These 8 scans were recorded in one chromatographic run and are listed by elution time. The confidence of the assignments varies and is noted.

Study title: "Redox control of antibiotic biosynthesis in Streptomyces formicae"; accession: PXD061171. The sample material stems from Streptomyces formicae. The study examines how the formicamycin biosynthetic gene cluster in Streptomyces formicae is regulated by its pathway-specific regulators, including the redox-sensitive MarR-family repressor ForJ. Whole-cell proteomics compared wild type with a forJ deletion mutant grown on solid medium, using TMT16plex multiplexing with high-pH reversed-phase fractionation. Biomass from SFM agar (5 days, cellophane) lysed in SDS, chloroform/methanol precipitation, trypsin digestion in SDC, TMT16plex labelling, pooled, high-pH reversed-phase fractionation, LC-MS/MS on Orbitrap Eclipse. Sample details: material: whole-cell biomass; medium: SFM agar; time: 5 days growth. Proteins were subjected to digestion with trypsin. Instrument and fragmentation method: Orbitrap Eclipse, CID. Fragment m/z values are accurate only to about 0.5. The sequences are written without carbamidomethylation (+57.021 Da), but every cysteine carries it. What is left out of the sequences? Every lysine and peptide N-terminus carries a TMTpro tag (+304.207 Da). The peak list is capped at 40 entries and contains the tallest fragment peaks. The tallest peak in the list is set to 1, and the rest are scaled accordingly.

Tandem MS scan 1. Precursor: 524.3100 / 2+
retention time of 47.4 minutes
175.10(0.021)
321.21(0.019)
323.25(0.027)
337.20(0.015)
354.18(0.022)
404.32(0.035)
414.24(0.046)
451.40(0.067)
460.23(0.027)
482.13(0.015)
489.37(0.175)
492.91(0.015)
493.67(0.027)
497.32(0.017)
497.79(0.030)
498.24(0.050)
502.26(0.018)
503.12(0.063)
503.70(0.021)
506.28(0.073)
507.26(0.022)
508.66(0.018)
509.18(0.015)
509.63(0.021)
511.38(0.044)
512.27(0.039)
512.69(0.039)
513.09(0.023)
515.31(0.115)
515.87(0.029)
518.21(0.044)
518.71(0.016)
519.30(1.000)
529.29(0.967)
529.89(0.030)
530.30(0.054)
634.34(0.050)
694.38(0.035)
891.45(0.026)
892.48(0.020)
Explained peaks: y1 +R (175.10), y5 (529.29), b1 +V (404.32), b2 +D (519.30), y4-H2O (414.24), y5-H2O (511.38), precursor-H2O++ (515.31)
Best candidate: VDPGLSR
Chance of being right: 75%
Other possibilities: none of these (25%)

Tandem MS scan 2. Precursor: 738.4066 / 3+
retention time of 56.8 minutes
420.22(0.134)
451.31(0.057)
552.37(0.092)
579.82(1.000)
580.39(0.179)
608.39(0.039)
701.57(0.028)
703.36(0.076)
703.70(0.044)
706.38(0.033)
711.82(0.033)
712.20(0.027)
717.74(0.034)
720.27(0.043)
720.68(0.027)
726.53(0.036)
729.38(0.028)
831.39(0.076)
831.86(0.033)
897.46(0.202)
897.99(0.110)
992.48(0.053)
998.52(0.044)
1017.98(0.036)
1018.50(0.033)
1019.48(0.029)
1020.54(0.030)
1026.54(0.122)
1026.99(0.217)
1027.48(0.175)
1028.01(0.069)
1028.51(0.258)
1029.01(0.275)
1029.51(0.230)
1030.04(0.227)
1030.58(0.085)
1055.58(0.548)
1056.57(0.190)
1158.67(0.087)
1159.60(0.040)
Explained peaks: y1 +K (451.31), y2 +T (552.37), y6 (998.52), y7 +G (1055.58), y14++ (897.46), b1 +D (420.22), b8 (1158.67), b8++ (579.82), b9++ +G (608.39), b13++ (831.39), b11-H2O++ (729.38), y7 13C (1056.57), b8 13C (1159.60)
Best candidate: DGRPVITDGPYGETK
Chance of being right: 90%
Source protein: YCII-related domain-containing protein (KY5_0326, A0A291Q1H8)

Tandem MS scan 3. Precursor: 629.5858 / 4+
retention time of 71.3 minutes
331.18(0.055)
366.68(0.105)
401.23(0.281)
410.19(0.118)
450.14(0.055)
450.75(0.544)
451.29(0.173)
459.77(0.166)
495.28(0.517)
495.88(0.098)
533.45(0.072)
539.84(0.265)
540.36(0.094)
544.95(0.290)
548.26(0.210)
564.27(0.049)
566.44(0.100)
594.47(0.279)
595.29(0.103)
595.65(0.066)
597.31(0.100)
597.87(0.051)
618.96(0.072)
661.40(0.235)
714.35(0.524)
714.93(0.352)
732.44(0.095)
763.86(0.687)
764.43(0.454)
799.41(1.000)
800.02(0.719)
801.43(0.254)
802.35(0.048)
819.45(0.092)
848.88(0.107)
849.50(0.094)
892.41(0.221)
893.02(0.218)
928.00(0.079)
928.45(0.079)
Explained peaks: y9++ (539.84), y10++ +D (597.31), y12++ +YA (714.35), y13++ +V (763.86), y14++ +A (799.41), y14+++ (533.45), y15++ +V (848.88), y15+++ (566.44), y16++ +S (892.41), y17++ +A (928.00), y17+++ (618.96), b3 +DAG (548.26), b4 +I (661.40), b4++ (331.18), b5 +A (732.44), b6 +S (819.45), b8++ +VA (495.28), b6-H2O (801.43), b6-H2O 13C (802.35)
Best candidate: DAGIASVAVYADPDRDALHVR
Chance of being right: 99%

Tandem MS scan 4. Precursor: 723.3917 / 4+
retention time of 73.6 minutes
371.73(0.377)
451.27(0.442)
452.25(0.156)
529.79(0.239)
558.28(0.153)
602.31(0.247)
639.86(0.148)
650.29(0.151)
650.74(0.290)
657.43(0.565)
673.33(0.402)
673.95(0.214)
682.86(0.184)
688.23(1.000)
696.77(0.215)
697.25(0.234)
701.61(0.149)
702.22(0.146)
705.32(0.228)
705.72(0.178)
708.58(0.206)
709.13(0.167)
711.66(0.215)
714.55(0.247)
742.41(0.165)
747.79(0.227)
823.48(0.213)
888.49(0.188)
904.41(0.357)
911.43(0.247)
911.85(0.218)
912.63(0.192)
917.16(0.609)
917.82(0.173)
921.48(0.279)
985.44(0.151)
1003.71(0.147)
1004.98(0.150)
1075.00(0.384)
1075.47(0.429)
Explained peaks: y1 +K (451.27), y4 +GPH (742.41), y4++ (371.73), y13++ (888.49), y14++ +G (917.16), y15++ +H (985.44), y15+++ (657.43), b6 (921.48), b7++ +H (529.79), b8++ +G (558.28), b9++ +Y (639.86), b14++ (904.41), b17++ +LID (1075.47), y1 13C (452.25)
Best candidate: GLMTTIHGYTNDQALIDGPHK
Chance of being right: 90%
Source protein: NAD-dependent glyceraldehyde-3-phosphate dehydrogenase (KY5_7208, A0A291QL37)

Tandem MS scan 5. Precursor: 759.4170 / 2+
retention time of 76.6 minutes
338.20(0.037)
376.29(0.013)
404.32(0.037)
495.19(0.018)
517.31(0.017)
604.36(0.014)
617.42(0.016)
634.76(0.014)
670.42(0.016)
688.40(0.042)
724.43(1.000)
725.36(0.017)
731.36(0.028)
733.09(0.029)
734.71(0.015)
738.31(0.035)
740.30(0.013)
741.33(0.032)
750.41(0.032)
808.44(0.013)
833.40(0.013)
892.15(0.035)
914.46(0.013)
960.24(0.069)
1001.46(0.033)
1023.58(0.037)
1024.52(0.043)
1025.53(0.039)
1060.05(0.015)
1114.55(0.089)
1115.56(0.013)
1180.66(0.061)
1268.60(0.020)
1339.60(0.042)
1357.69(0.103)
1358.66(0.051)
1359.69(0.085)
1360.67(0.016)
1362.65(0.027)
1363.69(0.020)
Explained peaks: y2 +YR (338.20), y9 (1001.46), y10 +L (1114.55), b1 +V (404.32), b3 +LS (604.36), b9 (1180.66), a1 (376.29), a8 (1023.58), precursor-H2O++ (750.41), y10 13C (1115.56)
Best candidate: VLSGFATAEYR
Chance of being right: 90%
Source protein: Transcriptional regulator, DeoR family (KY5_6161, A0A291QHI3)

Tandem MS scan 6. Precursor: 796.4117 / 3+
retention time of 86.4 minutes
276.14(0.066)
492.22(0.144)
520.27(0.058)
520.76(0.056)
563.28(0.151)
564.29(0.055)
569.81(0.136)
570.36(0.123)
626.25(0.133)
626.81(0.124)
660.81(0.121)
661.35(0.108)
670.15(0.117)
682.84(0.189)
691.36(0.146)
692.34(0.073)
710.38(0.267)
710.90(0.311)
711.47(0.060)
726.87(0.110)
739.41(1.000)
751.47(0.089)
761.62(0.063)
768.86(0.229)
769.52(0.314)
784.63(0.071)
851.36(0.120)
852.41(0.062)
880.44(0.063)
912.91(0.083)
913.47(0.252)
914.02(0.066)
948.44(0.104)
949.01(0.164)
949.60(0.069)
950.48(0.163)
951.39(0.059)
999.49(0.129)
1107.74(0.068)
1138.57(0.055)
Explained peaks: y2 +TR (276.14), y4 +TD (492.22), y5 +A (563.28), y7 +GA (691.36), y8 +C (851.36), y9 +V (950.48), b2 +NT (520.27), b8 (1138.57), b8++ (569.81), b10++ +IS (670.15), b12++ +VV (768.86), b15++ +CGA (913.47), b16++ +A (948.44), b17++ +T (999.49), b10-H2O++ (660.81), y14++ or b11-H2O++ (710.38), y5 13C (564.29), y7 13C (692.34), y8 13C (852.41)
Best candidate: NTTSPYAVISVVCGAATDTR
Chance of being right: 90%
Source protein: Parallel beta-helix repeat (KY5_3676, A0A291QB51)

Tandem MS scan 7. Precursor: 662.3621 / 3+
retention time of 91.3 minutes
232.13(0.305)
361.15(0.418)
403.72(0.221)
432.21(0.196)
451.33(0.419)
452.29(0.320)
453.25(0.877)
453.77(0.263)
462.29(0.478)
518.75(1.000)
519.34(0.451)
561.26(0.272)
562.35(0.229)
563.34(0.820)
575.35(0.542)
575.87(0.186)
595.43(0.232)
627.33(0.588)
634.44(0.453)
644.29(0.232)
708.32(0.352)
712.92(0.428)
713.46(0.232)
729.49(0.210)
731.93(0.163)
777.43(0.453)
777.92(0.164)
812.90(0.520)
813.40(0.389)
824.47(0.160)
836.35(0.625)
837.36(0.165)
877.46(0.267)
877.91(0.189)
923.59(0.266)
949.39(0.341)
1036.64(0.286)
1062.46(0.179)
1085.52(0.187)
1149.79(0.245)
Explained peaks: y2 +GR (232.13), y3 +E (361.15), y4 +A (432.21), y5 +E (561.26), y6 +M[Oxidation] (708.32), y7 +Q (836.35), y8 +L (949.39), y9 +L (1062.46), b5 (824.47), b6 +V (923.59), b7 +L (1036.64), b7++ (518.75), b8 +L (1149.79), b8++ (575.35), b10++ +QM[Oxidation] (712.92), b11++ +E (777.43), b12++ +A (812.90), b13++ +E (877.46), y7 13C (837.36)
Best candidate: TFVATVLLQM[Oxidation]EAEGR
Chance of being right: 99%

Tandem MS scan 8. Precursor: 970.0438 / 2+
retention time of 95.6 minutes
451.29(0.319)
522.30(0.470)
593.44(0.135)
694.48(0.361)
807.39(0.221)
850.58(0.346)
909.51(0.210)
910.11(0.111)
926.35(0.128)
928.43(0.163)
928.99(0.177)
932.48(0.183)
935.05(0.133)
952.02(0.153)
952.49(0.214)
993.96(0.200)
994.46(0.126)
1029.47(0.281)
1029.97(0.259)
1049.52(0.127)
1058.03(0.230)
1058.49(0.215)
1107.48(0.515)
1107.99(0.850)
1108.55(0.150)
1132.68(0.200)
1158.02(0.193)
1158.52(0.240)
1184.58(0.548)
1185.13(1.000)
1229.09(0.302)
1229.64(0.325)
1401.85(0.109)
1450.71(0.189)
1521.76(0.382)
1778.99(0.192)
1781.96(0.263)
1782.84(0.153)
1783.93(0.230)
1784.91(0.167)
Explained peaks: y7 (807.39), y9 +LE (1049.52), y13 (1450.71), y14 +A (1521.76), b8 (1132.68), b11 +GLV (1401.85)
Best candidate: LASNSLLEGLVYAER
Chance of being right: 90%
Source protein: L-aspartate oxidase (KY5_4478, A0A291QDB0)